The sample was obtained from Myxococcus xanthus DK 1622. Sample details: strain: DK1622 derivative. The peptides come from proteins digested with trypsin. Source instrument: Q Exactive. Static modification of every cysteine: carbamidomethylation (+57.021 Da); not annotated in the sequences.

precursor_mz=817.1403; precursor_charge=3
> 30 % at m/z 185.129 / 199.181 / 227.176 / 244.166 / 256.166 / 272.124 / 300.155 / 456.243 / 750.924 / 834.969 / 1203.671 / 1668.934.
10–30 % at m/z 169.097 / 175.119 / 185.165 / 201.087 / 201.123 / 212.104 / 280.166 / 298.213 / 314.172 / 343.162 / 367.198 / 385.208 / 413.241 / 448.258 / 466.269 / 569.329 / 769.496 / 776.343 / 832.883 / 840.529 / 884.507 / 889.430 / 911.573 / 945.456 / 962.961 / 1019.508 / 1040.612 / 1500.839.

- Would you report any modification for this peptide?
  No reportable modification.

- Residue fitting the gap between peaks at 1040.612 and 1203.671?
  Taking the difference yields 163.059, in agreement with tyrosine (Y), residue mass 163.063.

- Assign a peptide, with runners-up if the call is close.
  LLAEAALVPAPTVYEAAGLNLKPK
Conf.: 99%
Competing matches: none close

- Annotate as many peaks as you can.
  y2 (244.166), y7 (769.496), y8 (840.529), y9 (911.573), y10 (1040.612), y11 (1203.671), y14 (1500.839), y14^2 (750.924), y16 (1668.934), y16^2 (834.969), y17^2 (884.507), b2 (227.176), b3 (298.213), b6 (569.329), a2 (199.181), internal PA (169.097), internal LA (185.129), internal AE (201.087), internal TV (201.123), internal AAL (256.166), internal AEA (272.124), internal LAE (314.172), internal AEAA (343.162), internal PAPT (367.198), internal LAEA (385.208), internal PAPTV (466.269)

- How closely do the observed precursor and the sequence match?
  The theoretical value, m/z 817.1403, yields a relative error of -0.1 ppm.

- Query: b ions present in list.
  b2, b3 and b6.

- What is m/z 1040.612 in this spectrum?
  The peak at m/z 1040.612 comes from y10, that is, the last 10 residues (EAAGLNLKPK), charge 1+.